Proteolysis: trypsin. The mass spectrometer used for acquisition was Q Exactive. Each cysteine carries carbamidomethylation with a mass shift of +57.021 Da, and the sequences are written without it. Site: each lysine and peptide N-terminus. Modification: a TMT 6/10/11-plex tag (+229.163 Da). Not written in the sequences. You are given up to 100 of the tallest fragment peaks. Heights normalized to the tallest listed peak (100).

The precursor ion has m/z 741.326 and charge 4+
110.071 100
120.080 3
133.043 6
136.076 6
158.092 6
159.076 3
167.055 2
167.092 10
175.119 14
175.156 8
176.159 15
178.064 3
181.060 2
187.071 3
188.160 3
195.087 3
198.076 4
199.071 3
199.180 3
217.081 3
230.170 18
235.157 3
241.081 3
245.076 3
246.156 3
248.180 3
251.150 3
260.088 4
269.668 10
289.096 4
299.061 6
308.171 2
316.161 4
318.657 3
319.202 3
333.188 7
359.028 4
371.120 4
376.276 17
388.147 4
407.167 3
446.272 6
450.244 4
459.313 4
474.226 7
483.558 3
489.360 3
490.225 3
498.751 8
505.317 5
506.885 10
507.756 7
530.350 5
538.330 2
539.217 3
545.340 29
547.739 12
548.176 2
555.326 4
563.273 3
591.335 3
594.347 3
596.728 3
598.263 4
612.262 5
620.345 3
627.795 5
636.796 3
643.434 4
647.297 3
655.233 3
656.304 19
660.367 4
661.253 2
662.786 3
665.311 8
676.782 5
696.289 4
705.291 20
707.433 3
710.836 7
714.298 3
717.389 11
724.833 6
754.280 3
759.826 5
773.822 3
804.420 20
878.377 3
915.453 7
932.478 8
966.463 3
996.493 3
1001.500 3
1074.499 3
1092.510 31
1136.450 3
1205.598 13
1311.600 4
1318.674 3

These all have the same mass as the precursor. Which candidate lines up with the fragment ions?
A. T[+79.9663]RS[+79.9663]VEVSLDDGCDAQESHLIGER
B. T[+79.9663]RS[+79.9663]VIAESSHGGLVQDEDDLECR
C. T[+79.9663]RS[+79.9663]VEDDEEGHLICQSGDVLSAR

Candidate C. Tally of matched b and y ions: 1 for A, 2 for B and 16 for C.

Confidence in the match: 99%
Assignments: 110.071: imm H, 133.043: imm C(cam), 158.092: y_1-NH3+, 159.076: int(SA), 167.092: int(GH-CO), 175.119: y_1+, 187.071: int(EG), 195.087: int(GH), 217.081: int(ED-CO), 230.170: whole tag, 235.157: b_2-H3PO4++, 245.076: int(ED), 246.156: y_2+, 251.150: int(HL), 260.088: int(SGD), 289.096: int(CQ), 308.171: int(GHL), 316.161: y_3-NH3+, 318.657: b_3-H3PO4++, 333.188: y_3+, 388.147: int(QSGD), 446.272: y_4+, 490.225: b_6-H3PO4++, 539.217: b_6++, 545.340: y_5+, 547.739: b_7-H3PO4++, 596.728: b_7++, 612.262: b_8-H3PO4++, 660.367: y_6+, 661.253: b_8++, 676.782: b_9-H3PO4++, 705.291: b_10-H3PO4++, 717.389: y_7+, 754.280: b_10++, 773.822: b_11-H3PO4++, 804.420: y_8+, 915.453: y_9-NH3+, 932.478: y_9+, 1074.499: y_10-H2O+, 1092.510: y_10+, 1205.598: y_11+, 1318.674: y_12+